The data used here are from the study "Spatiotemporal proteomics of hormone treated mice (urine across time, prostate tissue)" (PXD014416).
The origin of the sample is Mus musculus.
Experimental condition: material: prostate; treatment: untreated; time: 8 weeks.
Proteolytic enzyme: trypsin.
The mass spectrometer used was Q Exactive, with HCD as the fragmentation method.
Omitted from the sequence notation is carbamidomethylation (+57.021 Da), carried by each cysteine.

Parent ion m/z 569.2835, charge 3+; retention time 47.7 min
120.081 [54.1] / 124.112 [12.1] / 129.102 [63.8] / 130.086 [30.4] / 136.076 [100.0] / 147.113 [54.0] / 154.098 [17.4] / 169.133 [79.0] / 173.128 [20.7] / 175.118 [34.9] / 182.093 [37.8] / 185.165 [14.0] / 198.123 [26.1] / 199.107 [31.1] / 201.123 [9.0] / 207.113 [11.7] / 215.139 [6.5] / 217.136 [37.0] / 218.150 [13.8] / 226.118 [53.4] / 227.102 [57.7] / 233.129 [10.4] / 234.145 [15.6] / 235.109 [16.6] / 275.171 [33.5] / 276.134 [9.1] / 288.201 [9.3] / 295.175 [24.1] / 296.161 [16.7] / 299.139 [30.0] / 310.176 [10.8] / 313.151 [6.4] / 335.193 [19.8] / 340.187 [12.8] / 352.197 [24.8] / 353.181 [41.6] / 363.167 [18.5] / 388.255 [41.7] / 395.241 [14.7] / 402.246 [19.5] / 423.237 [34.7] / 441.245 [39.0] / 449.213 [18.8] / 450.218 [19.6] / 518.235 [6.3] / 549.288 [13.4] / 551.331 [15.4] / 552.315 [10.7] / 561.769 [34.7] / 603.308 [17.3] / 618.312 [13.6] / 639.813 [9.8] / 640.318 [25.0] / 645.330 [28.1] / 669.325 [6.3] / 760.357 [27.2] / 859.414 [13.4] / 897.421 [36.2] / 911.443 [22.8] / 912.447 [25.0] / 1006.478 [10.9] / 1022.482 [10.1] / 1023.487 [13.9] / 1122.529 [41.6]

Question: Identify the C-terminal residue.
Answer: That is arginine (R).

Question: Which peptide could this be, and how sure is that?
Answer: LMPELPQHDQDNLR
Conf.: secure, 99%
Other possibilities: n/a

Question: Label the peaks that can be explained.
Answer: 175.118: y1; 217.136: a2; 288.201: y2; 402.246: y3; 449.213: y7++; 561.769: y9++; 618.312: y10++; 645.330: y5; 760.357: y6; 897.421: y7; 1122.529: y9